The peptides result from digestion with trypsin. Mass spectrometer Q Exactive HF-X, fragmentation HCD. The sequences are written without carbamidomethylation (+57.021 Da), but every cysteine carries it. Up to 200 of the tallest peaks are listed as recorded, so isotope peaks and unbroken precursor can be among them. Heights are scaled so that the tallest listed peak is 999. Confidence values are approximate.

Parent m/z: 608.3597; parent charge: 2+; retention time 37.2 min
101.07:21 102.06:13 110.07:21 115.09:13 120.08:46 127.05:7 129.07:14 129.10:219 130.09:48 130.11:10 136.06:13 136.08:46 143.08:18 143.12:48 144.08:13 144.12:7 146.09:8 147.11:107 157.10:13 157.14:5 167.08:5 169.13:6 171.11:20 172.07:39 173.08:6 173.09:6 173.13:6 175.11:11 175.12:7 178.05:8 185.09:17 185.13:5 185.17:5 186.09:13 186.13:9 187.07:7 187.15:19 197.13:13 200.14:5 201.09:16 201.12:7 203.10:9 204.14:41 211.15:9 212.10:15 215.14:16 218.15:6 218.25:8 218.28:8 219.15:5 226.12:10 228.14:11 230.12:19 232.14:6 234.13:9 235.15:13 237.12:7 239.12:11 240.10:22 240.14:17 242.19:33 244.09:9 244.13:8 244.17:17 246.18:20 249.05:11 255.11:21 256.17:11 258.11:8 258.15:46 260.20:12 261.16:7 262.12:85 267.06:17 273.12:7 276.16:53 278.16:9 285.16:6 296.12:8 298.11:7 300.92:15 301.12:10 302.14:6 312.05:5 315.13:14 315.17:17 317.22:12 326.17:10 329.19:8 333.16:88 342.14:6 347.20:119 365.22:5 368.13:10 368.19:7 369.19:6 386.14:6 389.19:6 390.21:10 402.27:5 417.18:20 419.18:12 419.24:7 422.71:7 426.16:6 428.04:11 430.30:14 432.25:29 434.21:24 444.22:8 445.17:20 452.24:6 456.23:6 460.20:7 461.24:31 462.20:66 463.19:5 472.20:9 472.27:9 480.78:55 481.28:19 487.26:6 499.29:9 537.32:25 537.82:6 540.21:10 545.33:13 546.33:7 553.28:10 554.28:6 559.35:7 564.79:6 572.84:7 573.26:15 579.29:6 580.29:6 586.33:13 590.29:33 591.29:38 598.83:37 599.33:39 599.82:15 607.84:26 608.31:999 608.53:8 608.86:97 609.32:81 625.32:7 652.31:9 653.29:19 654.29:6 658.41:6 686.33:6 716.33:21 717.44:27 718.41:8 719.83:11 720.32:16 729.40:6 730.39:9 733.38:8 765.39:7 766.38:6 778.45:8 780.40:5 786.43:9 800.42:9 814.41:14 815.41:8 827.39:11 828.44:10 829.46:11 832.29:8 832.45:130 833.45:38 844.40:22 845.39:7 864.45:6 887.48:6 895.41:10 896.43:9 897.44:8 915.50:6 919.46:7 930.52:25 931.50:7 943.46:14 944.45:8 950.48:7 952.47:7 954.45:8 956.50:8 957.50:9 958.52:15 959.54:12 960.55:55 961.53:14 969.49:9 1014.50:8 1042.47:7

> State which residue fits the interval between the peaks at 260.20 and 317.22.
The gap is 57.02, which matches glycine (G), residue mass 57.02.

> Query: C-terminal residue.
It is lysine (K).

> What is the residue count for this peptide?
Its length is 12 residues.

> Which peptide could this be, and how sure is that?
AAIKN(+0.98)GTELGLK (prob. 0.90)

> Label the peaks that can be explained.
imm(E) (102.06); a2 (115.09); y1-H2O (129.10); y1-NH3 (130.09); y1-H2O M+1 (130.11); b2 (143.08); y1 (147.11); y2-H2O (242.19); b3 (256.17); y2 (260.20); y3 (317.22); b7++ (329.19); y4 (430.30); y9-NH3++ (472.27); y9++ (480.78); y9++ M+1 (481.28); b5 (499.29); y10++ (537.32); y10++ M+1 (537.82); y5 (559.35); y11++ (572.84); y8 (832.45); y8 M+1 (833.45); b10 (956.50); b10 M+1 (957.50); y9 (960.55)

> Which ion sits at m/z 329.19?
Assignment for m/z 329.19: b7++, i.e. the first 7 residues (AAIKNGT), charge 2+.

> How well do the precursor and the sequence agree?
The m/z should be 608.3508 in theory, so the error is +14.6 ppm.

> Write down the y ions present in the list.
y1, y2, y3, y4, y5, y8, y9, y10 and y11.